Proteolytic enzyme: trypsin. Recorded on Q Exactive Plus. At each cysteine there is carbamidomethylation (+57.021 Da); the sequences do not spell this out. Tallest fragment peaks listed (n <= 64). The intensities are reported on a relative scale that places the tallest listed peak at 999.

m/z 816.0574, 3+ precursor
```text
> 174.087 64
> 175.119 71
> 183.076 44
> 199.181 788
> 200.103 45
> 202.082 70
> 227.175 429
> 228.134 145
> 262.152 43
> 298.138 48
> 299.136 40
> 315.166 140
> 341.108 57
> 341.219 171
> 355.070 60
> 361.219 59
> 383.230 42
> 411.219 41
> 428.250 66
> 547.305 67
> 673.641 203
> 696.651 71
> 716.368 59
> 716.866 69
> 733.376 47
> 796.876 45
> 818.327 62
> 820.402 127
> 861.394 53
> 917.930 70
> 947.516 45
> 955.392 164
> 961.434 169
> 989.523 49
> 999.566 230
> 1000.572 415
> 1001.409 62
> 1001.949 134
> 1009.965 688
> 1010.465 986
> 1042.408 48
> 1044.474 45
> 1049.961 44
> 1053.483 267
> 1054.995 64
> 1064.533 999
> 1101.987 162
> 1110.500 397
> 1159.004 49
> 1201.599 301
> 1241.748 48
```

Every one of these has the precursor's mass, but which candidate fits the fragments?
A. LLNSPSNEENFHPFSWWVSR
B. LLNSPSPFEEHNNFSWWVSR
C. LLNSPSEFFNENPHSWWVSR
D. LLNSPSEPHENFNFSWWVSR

Best fit: A

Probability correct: 99%
Ion assignments: 1064.533 y8 | 1010.465 y16(2+) iso1 | 199.181 a2 | 1009.965 y16(2+) | 227.175 b2 | 1110.500 y18(2+) | 1201.599 y9 | 1053.483 y17(2+) | 341.219 b3 | 961.434 y15(2+) | 1101.987 y18-NH3(2+) | 228.134 int(LN) | 315.166 int(LNS) | 820.402 y6 | 175.119 y1 | 202.082 int(NS) | 917.930 y14(2+) | 547.305 y4 | 428.250 b4 | 174.087 int(NS-CO) | 361.219 y3 | 733.376 y5 | 1044.474 y17-H2O(2+) | 262.152 y2 | 411.219 b4-NH3 | 299.136 int(NSP)